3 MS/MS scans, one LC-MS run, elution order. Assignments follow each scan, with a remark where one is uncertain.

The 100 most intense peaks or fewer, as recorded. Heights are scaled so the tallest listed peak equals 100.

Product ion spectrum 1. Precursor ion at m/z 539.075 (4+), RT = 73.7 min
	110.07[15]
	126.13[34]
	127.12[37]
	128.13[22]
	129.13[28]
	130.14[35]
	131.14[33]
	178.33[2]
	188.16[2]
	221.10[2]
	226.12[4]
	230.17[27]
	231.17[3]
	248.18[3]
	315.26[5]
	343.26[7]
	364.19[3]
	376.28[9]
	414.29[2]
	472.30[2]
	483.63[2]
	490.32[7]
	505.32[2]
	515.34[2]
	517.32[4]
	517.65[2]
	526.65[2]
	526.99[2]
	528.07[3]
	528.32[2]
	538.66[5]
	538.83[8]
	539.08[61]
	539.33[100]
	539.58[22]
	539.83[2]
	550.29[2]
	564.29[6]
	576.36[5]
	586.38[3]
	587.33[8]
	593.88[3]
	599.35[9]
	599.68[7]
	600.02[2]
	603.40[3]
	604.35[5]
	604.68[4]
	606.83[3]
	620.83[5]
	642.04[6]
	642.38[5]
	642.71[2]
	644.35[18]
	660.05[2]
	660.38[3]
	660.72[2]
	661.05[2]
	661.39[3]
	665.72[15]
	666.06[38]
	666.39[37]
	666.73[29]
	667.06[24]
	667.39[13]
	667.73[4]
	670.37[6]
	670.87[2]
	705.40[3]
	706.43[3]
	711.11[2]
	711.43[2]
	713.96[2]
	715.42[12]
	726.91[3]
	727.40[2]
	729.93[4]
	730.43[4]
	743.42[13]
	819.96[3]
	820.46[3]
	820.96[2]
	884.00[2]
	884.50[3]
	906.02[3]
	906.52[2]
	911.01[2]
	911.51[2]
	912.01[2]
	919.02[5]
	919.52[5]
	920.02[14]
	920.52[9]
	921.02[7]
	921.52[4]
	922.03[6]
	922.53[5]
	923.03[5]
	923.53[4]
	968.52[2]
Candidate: [TMT6plex]-LATALQK[TMT6plex]LEEAEK[TMT6plex] plus a sodium ion in place of a proton (+21.982 Da), site not determined (0.40)
Marked peaks:
- 126.13: reporter ion
- 127.12: reporter ion
- 128.13: reporter ion
- 129.13: reporter ion
- 130.14: reporter ion
- 131.14: reporter ion
- 230.17: whole tag
- 231.17: whole tag+i
- 315.26: a1
- 343.26: b1
- 364.19: y4²⁺
- 376.28: y1
- 414.29: b2
- 515.34: b3
- 539.08: precursor⁴⁺
- 586.38: b4
- 604.35: y12³⁺
- 604.68: y12³⁺+i
- 713.96: b9²⁺
- 906.02: y12²⁺
- 906.52: y12²⁺+i

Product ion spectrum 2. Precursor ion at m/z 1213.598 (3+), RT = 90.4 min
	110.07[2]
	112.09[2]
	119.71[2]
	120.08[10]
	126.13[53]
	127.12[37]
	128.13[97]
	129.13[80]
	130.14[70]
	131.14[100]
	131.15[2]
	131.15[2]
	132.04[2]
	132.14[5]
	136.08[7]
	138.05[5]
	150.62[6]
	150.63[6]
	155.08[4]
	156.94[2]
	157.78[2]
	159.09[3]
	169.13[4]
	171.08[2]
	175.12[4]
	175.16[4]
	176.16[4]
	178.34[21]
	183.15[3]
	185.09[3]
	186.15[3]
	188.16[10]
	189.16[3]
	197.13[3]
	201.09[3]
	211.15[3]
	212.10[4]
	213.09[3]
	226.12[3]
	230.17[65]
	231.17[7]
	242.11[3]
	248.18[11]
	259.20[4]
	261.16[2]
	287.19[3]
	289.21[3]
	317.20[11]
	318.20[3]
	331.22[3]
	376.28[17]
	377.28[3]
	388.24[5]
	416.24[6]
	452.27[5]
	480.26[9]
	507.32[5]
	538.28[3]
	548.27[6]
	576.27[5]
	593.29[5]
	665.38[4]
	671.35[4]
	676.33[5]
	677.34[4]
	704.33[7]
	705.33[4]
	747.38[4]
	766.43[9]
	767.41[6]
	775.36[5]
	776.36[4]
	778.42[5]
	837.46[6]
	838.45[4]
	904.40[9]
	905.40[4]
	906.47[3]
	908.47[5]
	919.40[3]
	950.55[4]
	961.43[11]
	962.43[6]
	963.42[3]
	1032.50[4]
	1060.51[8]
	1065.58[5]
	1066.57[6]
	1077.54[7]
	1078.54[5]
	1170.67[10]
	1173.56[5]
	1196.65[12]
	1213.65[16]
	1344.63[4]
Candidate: [TMT6plex]-GEC[Carbamidomethyl]QAEGVLFFQGDREWFWDLATGTMK[TMT6plex] at M+2 (0.98)
Cleavages seen: 16 of 26 | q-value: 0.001 | Protein's organism: Homo sapiens
Marked peaks:
- 112.09: imm R-NH3
- 120.08: imm F
- 126.13: reporter ion
- 127.12: reporter ion
- 128.13: reporter ion
- 129.13: reporter ion
- 130.14: reporter ion
- 131.14: reporter ion
- 131.15: reporter ion
- 131.15: reporter ion
- 159.09: imm W
- 230.17: whole tag
- 231.17: whole tag+i
- 259.20: a1
- 287.19: b1
- 376.28: y1
- 377.28: y1+i
- 388.24: a2
- 416.24: b2
- 507.32: y2
- 548.27: a3
- 576.27: b3
- 665.38: y4
- 676.33: a4
- 704.33: b4
- 705.33: b4+i
- 766.43: y5
- 775.36: b5
- 776.36: b5+i
- 837.46: y6
- 838.45: y6+i
- 904.40: b6
- 905.40: b6+i
- 950.55: y7
- 961.43: b7
- 962.43: b7+i
- 1032.50: a8
- 1060.51: b8
- 1065.58: y8
- 1173.56: b9

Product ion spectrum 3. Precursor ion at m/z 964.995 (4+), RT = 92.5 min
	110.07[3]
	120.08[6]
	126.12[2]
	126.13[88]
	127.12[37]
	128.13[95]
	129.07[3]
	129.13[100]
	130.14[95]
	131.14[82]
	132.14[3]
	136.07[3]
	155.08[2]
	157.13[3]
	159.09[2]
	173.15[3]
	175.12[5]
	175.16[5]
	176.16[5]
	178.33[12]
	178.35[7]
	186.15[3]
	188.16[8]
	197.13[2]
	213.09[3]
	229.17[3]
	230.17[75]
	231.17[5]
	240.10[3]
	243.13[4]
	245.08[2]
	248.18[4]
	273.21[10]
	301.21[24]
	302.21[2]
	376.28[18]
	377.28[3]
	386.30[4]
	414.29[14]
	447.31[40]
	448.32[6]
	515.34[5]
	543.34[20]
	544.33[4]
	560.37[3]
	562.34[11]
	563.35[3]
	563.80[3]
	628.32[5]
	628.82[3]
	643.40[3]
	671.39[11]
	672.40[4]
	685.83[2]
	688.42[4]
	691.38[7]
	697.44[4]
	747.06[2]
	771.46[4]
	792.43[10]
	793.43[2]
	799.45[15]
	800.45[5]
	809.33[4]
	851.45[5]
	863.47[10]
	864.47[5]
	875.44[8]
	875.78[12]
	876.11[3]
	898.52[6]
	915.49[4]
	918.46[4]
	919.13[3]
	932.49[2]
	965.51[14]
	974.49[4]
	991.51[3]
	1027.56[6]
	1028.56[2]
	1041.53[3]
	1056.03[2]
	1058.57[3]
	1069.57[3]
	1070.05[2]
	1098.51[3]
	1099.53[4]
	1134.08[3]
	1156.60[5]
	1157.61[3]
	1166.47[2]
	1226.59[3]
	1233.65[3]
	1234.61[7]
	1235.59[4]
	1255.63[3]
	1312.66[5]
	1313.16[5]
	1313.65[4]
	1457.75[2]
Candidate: [TMT6plex]-ALEQQVEEMK[TMT6plex]TQLEELEDELQATEDAK[TMT6plex] and a sodium ion in place of a proton (+21.982 Da), position not fixed by the fragments (0.90)
Protein's organism: Homo sapiens
Marked peaks:
- 126.12: reporter ion
- 126.13: reporter ion
- 127.12: reporter ion
- 128.13: reporter ion
- 129.13: reporter ion
- 130.14: reporter ion
- 131.14: reporter ion
- 132.14: reporter ion+i
- 230.17: whole tag
- 231.17: whole tag+i
- 243.13: LE internal
- 245.08: ED internal
- 273.21: a1
- 301.21: b1
- 302.21: b1+i
- 376.28: y1
- 377.28: y1+i
- 386.30: a2
- 414.29: b2
- 447.31: y2
- 448.32: y2+i
- 515.34: a3
- 543.34: b3
- 544.33: b3+i
- 562.34: y3
- 563.35: y3+i
- 671.39: b4
- 672.40: b4+i
- 691.38: y4
- 771.46: a5
- 792.43: y5
- 793.43: y5+i
- 799.45: b5
- 800.45: b5+i
- 863.47: y6
- 864.47: y6+i
- 898.52: b6
- 974.49: y7-NH3
- 991.51: y7
- 1027.56: b7
- 1028.56: b7+i
- 1069.57: b14²⁺
- 1098.51: y17-NH3²⁺
- 1134.08: b15²⁺
- 1156.60: b8
- 1157.61: b8+i
- 1233.65: y9
- 1312.66: b18²⁺
- 1313.16: b18²⁺+i

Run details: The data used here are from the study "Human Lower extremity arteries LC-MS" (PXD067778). Species: Homo sapiens. The study screens proteins in lower extremity arteries from patients with type 2 diabetes and from non-diabetic controls to find therapeutic targets for diabetic vascular complications. Three diabetic and three control artery samples, obtained at amputation, were labelled with a 6-plex TMT and measured together in repeated injections. Recorded for this sample: material: lower extremity artery. Proteolytic enzyme: trypsin. MS/MS on TripleTOF 5600, fragmentation by HCD.